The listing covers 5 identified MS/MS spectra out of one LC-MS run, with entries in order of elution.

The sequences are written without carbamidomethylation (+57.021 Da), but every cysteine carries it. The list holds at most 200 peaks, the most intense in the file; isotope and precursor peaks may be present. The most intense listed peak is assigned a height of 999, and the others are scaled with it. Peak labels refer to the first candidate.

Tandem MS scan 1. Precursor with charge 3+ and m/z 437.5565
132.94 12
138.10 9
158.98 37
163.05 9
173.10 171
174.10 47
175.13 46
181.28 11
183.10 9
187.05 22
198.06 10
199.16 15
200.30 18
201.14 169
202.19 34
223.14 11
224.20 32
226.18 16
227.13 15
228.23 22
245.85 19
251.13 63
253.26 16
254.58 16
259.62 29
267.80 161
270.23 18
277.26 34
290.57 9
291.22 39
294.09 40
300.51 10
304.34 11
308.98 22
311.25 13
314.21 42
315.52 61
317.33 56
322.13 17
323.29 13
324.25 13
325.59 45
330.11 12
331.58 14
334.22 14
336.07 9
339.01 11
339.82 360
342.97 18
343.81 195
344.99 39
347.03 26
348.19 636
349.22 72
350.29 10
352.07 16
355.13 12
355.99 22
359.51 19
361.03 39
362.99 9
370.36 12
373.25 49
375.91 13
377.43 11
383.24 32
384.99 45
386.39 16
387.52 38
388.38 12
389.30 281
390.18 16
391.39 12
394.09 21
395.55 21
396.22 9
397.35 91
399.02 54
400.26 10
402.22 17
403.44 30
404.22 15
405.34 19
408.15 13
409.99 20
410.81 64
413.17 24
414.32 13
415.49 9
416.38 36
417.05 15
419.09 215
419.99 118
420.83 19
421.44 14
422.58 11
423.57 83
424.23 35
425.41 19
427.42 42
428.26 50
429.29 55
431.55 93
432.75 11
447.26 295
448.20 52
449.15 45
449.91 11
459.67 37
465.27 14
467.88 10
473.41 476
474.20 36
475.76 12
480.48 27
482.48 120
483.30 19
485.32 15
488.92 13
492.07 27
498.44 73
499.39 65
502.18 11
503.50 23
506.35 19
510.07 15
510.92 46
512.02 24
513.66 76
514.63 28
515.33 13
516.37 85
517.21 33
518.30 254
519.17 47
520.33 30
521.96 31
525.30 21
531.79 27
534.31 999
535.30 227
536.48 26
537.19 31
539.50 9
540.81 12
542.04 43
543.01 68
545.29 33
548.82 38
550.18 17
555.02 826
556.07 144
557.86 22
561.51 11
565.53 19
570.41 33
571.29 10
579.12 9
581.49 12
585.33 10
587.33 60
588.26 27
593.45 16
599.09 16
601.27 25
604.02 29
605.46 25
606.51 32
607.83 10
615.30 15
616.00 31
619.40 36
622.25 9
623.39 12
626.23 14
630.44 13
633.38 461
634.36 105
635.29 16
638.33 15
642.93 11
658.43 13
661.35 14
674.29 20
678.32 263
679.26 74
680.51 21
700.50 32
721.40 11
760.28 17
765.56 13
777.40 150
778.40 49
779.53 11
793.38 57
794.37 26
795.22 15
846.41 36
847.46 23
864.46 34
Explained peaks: 291.22 = y3 +SGK; 348.19 = y4 +G; 447.26 = y5 +V; 534.31 = y6 +S; 267.80 = y6 2+; 633.38 = y7 +V; 793.38 = y8 +C; 397.35 = y8 2+; 419.09 = b3 +RDF; 518.30 = b4 +V; 678.32 = b5 +C; 339.82 = b5 2+; 777.40 = b6 +V; 389.30 = b6 2+; 864.46 = b7 +S; 482.48 = b8 2+ +V; 429.29 = y5-H2O; 473.41 = b8-H2O 2+; 431.55 = p-H2O 3+; 448.20 = y5 M+1; 519.17 = b4 M+1; 535.30 = y6 M+1; 634.36 = y7 M+1; 679.26 = b5 M+1; 778.40 = b6 M+1; 794.37 = y8 M+1
What it could be:
1) RDFVCVSVGSGK: firm

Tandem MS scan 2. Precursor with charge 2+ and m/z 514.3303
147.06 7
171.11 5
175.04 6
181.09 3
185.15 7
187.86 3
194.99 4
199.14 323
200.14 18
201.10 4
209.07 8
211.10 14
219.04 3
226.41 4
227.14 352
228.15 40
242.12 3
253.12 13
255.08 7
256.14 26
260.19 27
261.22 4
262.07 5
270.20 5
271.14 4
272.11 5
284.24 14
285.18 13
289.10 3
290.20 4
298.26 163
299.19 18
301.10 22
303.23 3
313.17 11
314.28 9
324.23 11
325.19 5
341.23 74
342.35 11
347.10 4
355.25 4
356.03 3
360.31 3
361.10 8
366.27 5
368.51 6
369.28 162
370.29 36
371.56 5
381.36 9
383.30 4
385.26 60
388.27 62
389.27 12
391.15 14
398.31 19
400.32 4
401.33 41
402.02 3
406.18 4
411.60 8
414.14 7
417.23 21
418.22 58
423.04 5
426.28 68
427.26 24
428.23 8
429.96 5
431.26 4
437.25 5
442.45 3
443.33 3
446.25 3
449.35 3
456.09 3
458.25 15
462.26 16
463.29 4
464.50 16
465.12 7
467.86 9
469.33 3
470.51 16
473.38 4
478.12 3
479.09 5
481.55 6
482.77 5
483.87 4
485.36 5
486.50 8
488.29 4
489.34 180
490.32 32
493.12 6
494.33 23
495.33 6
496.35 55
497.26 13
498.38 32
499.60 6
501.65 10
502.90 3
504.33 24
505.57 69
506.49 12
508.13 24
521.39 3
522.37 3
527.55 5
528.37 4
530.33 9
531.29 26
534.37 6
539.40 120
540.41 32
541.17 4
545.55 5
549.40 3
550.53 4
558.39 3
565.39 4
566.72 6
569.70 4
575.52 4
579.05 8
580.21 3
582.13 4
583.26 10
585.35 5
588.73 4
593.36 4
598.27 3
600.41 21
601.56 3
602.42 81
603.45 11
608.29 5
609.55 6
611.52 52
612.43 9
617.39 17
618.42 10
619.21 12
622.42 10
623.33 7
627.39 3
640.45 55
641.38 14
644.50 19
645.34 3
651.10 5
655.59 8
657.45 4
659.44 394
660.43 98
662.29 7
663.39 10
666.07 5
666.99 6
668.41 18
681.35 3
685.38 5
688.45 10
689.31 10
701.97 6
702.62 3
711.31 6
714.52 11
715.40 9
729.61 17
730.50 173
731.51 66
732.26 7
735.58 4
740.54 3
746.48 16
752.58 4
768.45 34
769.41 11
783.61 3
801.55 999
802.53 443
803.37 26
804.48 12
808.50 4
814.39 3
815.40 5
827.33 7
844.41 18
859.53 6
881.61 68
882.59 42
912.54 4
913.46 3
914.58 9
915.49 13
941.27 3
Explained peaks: 260.19 = y2 +IK; 388.27 = y3 +Q; 489.34 = y4 +T; 602.42 = y5 +I; 659.44 = y6 +G; 730.50 = y7 +A; 801.55 = y8 +A; 401.33 = y8 2+; 227.14 = b2 +LI; 298.26 = b3 +A; 369.28 = b4 +A; 426.28 = b5 +G; 539.40 = b6 +I; 640.45 = b7 +T; 768.45 = b8 +Q; 881.61 = b9 +I; 199.14 = a2; 341.23 = a4; 389.27 = y3 M+1; 427.26 = b5 M+1; 490.32 = y4 M+1; 540.41 = b6 M+1; 603.45 = y5 M+1; 641.38 = b7 M+1; 660.43 = y6 M+1; 731.51 = y7 M+1; 769.41 = b8 M+1; 802.53 = y8 M+1; 882.59 = b9 M+1
What it could be:
1) LIAAGITQIK: firm
Source protein: DNA-directed RNA polymerase subunit beta' (rpoC, A0A9X5LVD1)

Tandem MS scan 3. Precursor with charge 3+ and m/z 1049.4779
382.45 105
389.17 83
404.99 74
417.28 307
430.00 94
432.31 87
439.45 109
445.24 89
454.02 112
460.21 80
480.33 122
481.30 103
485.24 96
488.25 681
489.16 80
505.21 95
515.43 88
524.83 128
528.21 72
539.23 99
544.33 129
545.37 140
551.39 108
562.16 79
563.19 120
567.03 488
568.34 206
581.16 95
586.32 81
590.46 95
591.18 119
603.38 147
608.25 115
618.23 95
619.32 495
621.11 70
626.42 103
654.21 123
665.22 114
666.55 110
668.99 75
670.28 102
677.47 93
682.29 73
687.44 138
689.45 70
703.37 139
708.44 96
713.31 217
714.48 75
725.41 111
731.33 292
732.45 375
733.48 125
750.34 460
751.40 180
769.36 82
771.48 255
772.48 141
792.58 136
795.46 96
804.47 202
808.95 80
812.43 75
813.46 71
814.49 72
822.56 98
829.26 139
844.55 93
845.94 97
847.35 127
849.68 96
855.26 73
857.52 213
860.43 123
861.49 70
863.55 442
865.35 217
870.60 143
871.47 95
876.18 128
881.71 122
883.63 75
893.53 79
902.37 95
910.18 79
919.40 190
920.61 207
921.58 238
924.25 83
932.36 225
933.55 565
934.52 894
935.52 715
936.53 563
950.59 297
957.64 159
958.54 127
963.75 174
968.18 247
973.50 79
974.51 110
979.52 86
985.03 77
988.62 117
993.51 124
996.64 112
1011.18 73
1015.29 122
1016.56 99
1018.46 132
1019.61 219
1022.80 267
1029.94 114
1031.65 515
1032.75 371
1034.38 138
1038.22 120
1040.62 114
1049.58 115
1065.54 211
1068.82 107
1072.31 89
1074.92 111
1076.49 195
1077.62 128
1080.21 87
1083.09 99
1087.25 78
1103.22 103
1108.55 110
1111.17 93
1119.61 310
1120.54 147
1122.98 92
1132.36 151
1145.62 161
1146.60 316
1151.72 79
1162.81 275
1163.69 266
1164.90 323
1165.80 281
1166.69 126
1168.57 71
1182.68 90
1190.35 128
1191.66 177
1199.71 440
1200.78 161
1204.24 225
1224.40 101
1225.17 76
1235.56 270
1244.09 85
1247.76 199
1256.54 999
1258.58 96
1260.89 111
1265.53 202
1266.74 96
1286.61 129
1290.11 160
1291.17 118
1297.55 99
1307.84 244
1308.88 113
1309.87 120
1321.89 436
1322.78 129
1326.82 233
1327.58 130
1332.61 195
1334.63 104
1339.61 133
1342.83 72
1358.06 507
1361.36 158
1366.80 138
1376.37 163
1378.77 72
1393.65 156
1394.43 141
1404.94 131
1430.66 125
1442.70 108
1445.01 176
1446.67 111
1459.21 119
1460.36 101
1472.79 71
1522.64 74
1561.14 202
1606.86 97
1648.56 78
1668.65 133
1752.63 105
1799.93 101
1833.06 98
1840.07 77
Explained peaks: 551.39 = y5; 750.34 = y7 +AQ; 863.55 = y8 +I; 1446.67 = y13; 1606.86 = y14 +C; 1119.61 = y20 2+; 1199.71 = y21 2+ +C; 1256.54 = y22 2+ +L; 1321.89 = y23 2+ +M; 1430.66 = y25 2+ +FA; 1459.21 = y26 2+ +G; 505.21 = b5; 919.40 = b16 2+; 488.25 = b5-NH3; 618.23 = b6-H2O; 619.32 = b6-NH3; 731.33 = b7-H2O; 1265.53 = b12-H2O; 1393.65 = b13-H2O; 1522.64 = b14-H2O; 489.16 = b5-NH3 M+1; 751.40 = y7 M+1
What it could be:
1) QTGFAMLCSSTVQECHDM[Oxidation]ALIAQTATMK: good
Source protein: Pyruvate-flavodoxin oxidoreductase (L860_08700, A0A9X5R0A4)

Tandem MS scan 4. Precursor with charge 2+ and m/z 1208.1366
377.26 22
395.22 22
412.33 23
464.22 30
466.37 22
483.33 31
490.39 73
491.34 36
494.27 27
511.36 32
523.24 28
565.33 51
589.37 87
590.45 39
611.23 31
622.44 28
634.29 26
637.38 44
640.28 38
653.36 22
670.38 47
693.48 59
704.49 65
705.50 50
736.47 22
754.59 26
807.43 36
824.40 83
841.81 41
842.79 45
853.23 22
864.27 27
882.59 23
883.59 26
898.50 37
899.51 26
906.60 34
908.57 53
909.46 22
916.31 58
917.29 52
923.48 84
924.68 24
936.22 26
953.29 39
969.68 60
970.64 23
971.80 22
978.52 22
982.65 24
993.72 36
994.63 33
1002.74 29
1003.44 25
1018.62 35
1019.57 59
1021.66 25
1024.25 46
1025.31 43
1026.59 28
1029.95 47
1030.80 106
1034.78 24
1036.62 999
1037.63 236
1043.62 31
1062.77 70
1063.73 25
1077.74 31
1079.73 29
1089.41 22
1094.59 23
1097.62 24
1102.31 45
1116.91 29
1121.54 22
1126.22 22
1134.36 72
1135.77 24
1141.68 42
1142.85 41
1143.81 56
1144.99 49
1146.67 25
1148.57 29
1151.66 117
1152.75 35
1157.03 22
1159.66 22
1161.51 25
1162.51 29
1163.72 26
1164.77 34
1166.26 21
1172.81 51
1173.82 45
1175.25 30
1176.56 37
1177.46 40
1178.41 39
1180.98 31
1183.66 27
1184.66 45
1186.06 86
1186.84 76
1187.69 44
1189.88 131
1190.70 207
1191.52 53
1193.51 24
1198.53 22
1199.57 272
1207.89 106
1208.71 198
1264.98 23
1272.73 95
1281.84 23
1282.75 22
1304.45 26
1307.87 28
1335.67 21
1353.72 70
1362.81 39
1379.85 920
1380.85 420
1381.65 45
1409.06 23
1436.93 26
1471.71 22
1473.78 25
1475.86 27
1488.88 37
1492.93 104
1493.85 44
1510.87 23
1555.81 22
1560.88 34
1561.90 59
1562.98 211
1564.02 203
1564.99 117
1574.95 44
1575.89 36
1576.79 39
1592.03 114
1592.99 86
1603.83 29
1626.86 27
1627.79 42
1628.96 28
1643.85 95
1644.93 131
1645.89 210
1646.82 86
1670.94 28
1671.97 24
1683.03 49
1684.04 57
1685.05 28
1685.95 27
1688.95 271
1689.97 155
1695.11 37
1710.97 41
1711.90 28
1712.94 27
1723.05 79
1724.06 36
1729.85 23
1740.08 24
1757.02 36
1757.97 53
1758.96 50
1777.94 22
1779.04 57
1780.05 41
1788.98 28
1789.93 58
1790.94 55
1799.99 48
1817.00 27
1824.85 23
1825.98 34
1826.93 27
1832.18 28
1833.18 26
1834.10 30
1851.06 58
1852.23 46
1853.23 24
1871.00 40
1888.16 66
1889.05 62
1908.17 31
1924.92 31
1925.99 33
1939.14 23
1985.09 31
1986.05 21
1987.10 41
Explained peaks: 464.22 = y4; 824.40 = y7 +MQT; 923.48 = y8 +V; 1036.62 = y9 +L; 1151.66 = y10 +D; 1353.72 = y11 +W[Oxidation]; 412.33 = b4; 511.36 = b5 +V; 1062.77 = b10; 1379.85 = b12 +W[Oxidation]D; 1492.93 = b13 +L; 1592.03 = b14 +V; 1723.05 = b15 +M; 1851.06 = b16 +Q; 1018.62 = y9-H2O; 1019.57 = y9-NH3; 1335.67 = y11-H2O; 1688.95 = y14-NH3; 1817.00 = y15-NH3; 1987.10 = y17-NH3; 395.22 = b4-NH3; 1362.81 = b12-NH3; 1475.86 = b13-NH3; 1574.95 = b14-NH3; 924.68 = y8 M+1; 1037.63 = y9 M+1; 1063.73 = b10 M+1; 1152.75 = y10 M+1; 1380.85 = b12 M+1; 1493.85 = b13 M+1; 1575.89 = b14-NH3 M+1; 1592.99 = b14 M+1; 1689.97 = y14-NH3 M+1; 1724.06 = b15 M+1; 1852.23 = b16 M+1
What it could be:
1) LVAQVAQPVRW[Oxidation]DLVMQTMASR: firm

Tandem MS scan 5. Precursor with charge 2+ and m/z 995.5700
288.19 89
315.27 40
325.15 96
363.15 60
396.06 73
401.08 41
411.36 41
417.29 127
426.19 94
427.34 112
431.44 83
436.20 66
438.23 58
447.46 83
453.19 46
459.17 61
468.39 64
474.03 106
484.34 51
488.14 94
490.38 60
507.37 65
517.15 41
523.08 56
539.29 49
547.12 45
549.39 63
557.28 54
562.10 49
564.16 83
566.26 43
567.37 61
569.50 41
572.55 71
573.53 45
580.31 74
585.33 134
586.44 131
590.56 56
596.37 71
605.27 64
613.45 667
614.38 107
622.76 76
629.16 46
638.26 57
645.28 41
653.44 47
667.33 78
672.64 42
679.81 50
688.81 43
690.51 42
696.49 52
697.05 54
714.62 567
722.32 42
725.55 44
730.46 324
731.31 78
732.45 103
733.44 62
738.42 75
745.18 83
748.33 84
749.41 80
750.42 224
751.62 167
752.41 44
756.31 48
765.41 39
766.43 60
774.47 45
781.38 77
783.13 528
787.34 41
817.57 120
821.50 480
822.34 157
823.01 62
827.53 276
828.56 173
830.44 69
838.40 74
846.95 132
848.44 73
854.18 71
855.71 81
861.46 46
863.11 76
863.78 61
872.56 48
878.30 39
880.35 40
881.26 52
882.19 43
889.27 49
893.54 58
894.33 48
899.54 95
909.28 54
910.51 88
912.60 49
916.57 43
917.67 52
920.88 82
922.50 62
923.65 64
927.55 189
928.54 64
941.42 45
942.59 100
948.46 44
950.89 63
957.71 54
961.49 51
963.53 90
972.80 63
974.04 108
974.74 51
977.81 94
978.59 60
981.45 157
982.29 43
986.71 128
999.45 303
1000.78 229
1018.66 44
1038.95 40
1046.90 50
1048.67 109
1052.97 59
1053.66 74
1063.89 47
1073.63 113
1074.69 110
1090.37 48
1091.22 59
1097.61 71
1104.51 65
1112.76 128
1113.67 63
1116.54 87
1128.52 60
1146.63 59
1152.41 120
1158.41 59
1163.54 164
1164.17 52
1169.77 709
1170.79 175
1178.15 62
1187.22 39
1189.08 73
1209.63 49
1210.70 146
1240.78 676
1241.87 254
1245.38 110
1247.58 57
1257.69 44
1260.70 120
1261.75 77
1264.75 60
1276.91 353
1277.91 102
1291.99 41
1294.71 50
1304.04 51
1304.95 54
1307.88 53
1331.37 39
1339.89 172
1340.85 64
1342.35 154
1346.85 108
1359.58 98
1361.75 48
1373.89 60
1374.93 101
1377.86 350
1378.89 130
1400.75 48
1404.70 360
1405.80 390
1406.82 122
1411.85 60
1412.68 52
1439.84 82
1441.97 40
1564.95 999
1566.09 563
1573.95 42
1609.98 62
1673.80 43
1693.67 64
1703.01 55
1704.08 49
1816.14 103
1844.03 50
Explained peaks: 288.19 = y2 +LR; 417.29 = y3 +E; 613.45 = y5 +PV; 714.62 = y6 +T; 827.53 = y7 +I; 942.59 = y8 +D; 999.45 = y9 +G; 1112.76 = y10 +L; 1169.77 = y11 +G; 585.33 = y11 2+; 1240.78 = y12 +A; 1339.89 = y13 +V; 1564.95 = y15 +PQ; 783.13 = y15 2+; 846.95 = y16 2+ +Q; 426.19 = b4; 750.42 = b7 +PQV; 821.50 = b8 +A; 1048.67 = b11 +GLG; 1163.54 = b12 +D; 1276.91 = b13 +I; 1377.86 = b14 +T; 1573.95 = b16 +PV; 1703.01 = b17 +E; 1816.14 = b18 +L; 596.37 = y5-NH3; 696.49 = y6-H2O; 732.45 = b7-H2O; 861.46 = b9-NH3; 974.74 = b10-NH3; 1146.63 = b12-NH3; 986.71 = p-H2O 2+; 614.38 = y5 M+1; 822.34 = b8 M+1; 828.56 = y7 M+1; 1113.67 = y10 M+1; 1170.79 = y11 M+1; 1241.87 = y12 M+1; 1277.91 = b13 M+1; 1340.85 = y13 M+1; 1378.89 = b14 M+1; 1566.09 = y15 M+1; 1704.08 = b17 M+1
What it could be:
1) ALLQPQVAGLGDITPVELR: firm

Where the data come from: Sample organism: Cutibacterium granulosum DSM 20700. The protein sample was treated with trypsin for digestion. The instrument was Orbitrap Fusion Lumos, and the fragmentation method was CID. The fragment scans are low resolution (about ±0.5 m/z).